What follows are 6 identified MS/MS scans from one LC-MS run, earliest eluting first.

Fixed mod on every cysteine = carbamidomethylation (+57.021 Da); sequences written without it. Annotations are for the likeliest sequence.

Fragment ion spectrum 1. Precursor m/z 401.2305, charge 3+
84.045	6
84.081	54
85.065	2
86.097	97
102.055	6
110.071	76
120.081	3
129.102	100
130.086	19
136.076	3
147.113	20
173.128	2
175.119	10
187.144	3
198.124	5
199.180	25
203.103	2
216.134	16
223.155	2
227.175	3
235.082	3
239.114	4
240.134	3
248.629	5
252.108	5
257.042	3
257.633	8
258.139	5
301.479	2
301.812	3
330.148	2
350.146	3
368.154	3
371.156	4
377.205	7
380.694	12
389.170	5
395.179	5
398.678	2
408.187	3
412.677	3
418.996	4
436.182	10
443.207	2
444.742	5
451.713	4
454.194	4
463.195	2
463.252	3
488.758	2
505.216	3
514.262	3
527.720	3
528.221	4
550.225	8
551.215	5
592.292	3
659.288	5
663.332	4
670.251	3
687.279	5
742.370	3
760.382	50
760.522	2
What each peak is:
| m/z | ion |
|---|---|
| 84.045 | immonium E-H2O |
| 84.081 | immonium K-NH3 |
| 86.097 | immonium L/I |
| 102.055 | immonium E |
| 129.102 | y1-H2O |
| 130.086 | y1-NH3 |
| 147.113 | y1 |
| 199.180 | a2 |
| 227.175 | b2 |
| 380.694 | y7^2 |
| 444.742 | y8^2 |
| 463.252 | y4 |
| 592.292 | y5 |
| 663.332 | y6 |
| 742.370 | y7-H2O |
| 760.382 | y7 |
Rank 1: LISKPAEQSTK
Assignment confidence: very high
Other possibilities: none found

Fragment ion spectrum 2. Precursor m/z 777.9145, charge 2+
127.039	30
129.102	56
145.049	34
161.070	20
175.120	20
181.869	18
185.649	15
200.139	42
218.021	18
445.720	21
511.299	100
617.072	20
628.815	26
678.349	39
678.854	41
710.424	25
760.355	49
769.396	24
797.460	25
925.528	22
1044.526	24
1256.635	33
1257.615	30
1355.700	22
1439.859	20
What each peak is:
| m/z | ion |
|---|---|
| 175.120 | y1 |
| 200.139 | b2 |
| 511.299 | y5 |
| 628.815 | y12^2 |
| 678.349 | y13^2 |
| 678.854 | y13^2 iso1 |
| 710.424 | y7 |
| 769.396 | precursor-NH3^2 |
| 797.460 | y8 |
| 925.528 | y9 |
| 1044.526 | b10 |
| 1256.635 | y12 |
| 1355.700 | y13 |
Rank 1: AKVESDQSAKPAAPR
Assignment confidence: very high
Other possibilities: none found

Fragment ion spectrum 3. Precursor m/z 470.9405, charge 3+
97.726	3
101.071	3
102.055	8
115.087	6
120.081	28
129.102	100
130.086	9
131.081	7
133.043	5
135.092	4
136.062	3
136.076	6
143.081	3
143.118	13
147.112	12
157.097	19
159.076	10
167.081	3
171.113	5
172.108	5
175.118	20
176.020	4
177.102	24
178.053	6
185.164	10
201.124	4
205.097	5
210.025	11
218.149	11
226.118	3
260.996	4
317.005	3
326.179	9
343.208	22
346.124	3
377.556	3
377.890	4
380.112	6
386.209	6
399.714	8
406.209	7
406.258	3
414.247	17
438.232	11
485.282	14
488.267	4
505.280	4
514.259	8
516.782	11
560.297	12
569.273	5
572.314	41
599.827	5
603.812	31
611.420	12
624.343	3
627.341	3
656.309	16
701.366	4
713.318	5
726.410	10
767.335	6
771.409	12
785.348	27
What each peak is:
| m/z | ion |
|---|---|
| 101.071 | immonium Q |
| 102.055 | immonium E |
| 172.108 | y3^2 |
| 175.118 | y1 |
| 185.164 | a2 |
| 326.179 | y3-NH3 |
| 343.208 | y3 |
| 414.247 | y4 |
| 485.282 | y5 |
| 572.314 | y6 |
| 599.827 | y12^2 |
| 726.410 | b7 |
Rank 1: IVKQEAGISAAPAR
Assignment confidence: very high
Other possibilities: none found

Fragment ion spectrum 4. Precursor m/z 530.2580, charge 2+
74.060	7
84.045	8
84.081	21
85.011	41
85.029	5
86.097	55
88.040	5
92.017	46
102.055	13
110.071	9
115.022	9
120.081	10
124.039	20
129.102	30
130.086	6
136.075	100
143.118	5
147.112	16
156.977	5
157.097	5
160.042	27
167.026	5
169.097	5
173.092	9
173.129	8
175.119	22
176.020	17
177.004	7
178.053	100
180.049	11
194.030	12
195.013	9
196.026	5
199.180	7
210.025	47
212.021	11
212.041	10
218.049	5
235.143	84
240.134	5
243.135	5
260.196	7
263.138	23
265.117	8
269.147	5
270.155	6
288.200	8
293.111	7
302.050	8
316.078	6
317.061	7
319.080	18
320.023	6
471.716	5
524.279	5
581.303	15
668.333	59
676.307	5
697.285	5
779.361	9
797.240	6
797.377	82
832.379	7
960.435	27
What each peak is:
| m/z | ion |
|---|---|
| 74.060 | immonium T |
| 84.045 | immonium E-H2O |
| 102.055 | immonium E |
| 120.081 | immonium F |
| 136.075 | immonium Y |
| 175.119 | y1 |
| 235.143 | a2 |
| 263.138 | b2 |
| 471.716 | y8-H2O^2 |
| 524.279 | y4 |
| 581.303 | y5 |
| 668.333 | y6 |
| 779.361 | y7-H2O |
| 797.377 | y7 |
| 960.435 | y8 |
Rank 1: VYESGFTTR
Assignment confidence: very high
Other possibilities: none found

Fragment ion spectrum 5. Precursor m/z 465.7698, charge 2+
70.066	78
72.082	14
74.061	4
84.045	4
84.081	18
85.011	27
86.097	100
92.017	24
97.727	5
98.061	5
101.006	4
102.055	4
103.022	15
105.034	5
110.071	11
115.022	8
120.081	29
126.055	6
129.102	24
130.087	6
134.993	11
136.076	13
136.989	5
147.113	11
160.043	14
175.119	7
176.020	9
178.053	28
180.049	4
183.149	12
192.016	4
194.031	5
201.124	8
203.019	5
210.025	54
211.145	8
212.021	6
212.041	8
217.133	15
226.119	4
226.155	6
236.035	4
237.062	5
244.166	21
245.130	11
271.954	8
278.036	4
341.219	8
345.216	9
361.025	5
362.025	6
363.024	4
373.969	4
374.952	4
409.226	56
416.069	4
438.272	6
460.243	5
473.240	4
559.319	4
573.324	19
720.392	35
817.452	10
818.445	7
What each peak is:
| m/z | ion |
|---|---|
| 70.066 | immonium P |
| 74.061 | immonium T |
| 84.081 | immonium K-NH3 |
| 86.097 | immonium L/I |
| 120.081 | immonium F |
| 129.102 | y1-H2O |
| 130.087 | y1-NH3 |
| 147.113 | y1 |
| 183.149 | a2 |
| 211.145 | b2 |
| 217.133 | int. PF-CO |
| 226.155 | y2-H2O |
| 244.166 | y2 |
| 245.130 | int. PF |
| 345.216 | y3 |
| 409.226 | y7^2 |
| 460.243 | y4 |
| 473.240 | int. PFLD |
| 573.324 | y5 |
| 720.392 | y6 |
| 817.452 | y7 |
Rank 1: LPFLDTPK
Assignment confidence: very high
Other possibilities: none found

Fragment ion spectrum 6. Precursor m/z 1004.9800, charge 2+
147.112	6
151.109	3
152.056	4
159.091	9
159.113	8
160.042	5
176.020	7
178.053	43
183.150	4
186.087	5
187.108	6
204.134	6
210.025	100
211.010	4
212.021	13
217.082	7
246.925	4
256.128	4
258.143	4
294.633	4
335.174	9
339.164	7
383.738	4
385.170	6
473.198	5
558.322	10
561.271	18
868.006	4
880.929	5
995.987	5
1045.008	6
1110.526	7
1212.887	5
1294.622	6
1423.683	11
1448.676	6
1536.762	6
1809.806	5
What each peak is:
| m/z | ion |
|---|---|
| 147.112 | y1 |
| 186.087 | b2 |
| 187.108 | y2-NH3 |
| 204.134 | y2 |
| 335.174 | y3 |
| 473.198 | b5 |
| 561.271 | y5 |
| 1110.526 | y9 |
| 1294.622 | y11 |
| 1423.683 | y12 |
| 1448.676 | b13 |
| 1536.762 | y13 |
Rank 1: NAESAIEALKEYEPEMGK
Assignment confidence: very high
Other possibilities: none found

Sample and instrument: Source organism: Drosophila melanogaster. The study maps in vivo protein partners of Dicer-2 in adult fruit flies by anti-GFP immunoprecipitation and mass spectrometry. Dicer-2 null flies complemented with wild-type, helicase-mutant or RNase III-mutant GFP::Dicer-2 were compared with control lines (wild-type and GFP-expressing) after mock (TRIS) or Drosophila C virus injection, in triplicate. Sample conditions: material: whole adult flies; extract: anti-GFP immunoprecipitate. The digesting enzyme was trypsin. Data acquired on Q Exactive.